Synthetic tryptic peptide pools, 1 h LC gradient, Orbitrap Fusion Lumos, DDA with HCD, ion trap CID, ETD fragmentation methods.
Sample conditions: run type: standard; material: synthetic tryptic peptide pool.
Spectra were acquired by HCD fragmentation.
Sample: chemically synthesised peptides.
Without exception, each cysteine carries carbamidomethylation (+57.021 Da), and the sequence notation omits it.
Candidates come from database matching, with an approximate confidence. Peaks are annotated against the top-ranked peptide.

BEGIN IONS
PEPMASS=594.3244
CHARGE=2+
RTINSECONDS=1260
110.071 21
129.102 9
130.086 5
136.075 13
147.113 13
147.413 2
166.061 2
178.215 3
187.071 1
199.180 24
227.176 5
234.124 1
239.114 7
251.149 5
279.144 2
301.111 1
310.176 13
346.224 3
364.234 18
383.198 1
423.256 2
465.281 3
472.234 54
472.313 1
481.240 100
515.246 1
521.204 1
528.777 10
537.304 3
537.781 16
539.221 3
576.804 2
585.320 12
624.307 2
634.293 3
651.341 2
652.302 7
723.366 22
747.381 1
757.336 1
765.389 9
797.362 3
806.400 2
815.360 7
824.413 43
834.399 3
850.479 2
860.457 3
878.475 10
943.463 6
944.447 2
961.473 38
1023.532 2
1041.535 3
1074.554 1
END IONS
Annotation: imm(H) at 110.071, y1-H2O at 129.102, y1-NH3 at 130.086, imm(Y) at 136.075, y1 at 147.113, int(GE) at 187.071, a2 at 199.180, b2 at 227.176, int(HT) at 239.114, int(LH) at 251.149, int(GEN) at 301.111, y2 at 310.176, b3-H2O at 346.224, b3 at 364.234, b7++ at 383.198, y3 at 423.256, b4 at 465.281, y8-H2O++ at 472.234, y8++ at 481.240, y9-H2O++ at 528.777, y4 at 537.304, y9++ at 537.781, precursor-H2O++ at 585.320, b6 at 651.341, y6 at 723.366, b7-H2O at 747.381, b7 at 765.389, y7-H2O at 806.400, y7 at 824.413, a8 at 850.479, b8-H2O at 860.457, b8 at 878.475, y8-H2O at 943.463, y8-NH3 at 944.447, y8 at 961.473, b9-H2O at 1023.532, b9 at 1041.535, y9 at 1074.554
Call: ILHTGENLYK
Reliability: weak
Could also be: IIHTGENLYK - weak